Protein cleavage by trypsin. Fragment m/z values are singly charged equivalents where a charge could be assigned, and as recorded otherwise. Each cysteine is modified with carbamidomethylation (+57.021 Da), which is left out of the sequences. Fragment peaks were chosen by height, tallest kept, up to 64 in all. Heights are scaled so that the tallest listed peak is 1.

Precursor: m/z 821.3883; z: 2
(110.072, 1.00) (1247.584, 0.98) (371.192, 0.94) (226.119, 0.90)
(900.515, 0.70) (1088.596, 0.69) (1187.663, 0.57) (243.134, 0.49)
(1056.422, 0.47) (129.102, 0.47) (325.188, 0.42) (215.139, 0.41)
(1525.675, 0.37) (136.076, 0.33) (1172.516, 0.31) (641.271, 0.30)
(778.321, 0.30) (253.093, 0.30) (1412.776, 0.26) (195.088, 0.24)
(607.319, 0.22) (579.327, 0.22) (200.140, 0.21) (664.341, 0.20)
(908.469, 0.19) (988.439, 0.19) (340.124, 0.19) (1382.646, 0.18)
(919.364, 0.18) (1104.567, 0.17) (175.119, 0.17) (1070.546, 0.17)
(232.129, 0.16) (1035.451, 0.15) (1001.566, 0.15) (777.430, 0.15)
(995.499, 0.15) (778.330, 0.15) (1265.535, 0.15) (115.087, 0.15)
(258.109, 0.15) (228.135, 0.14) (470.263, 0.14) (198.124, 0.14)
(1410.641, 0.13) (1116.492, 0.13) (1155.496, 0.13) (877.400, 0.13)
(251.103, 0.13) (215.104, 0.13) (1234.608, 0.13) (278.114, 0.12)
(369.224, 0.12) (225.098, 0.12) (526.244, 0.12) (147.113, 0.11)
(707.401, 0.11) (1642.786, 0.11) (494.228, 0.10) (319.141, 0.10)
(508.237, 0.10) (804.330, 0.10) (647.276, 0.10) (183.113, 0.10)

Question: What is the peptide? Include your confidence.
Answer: {"LEQVHGLMSHDYNV": "99%"}

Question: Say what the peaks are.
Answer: 110.072 immonium H; 136.076 immonium Y; 215.104 y2-NH3; 215.139 a2; 232.129 y2; 243.134 b2; 340.124 internal SHD; 371.192 b3; 470.263 b4; 579.327 a5; 607.319 b5; 647.276 y5; 664.341 b6; 777.430 b7; 908.469 b8; 995.499 b9; 1035.451 y9; 1155.496 y10-NH3; 1172.516 y10; 1247.584 b11; 1382.646 a12; 1410.641 b12

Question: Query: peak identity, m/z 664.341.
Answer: m/z 664.341 is b6: the first 6 residues (LEQVHG), charge 1+.

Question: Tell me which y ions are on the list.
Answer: y2, y5, y9 and y10.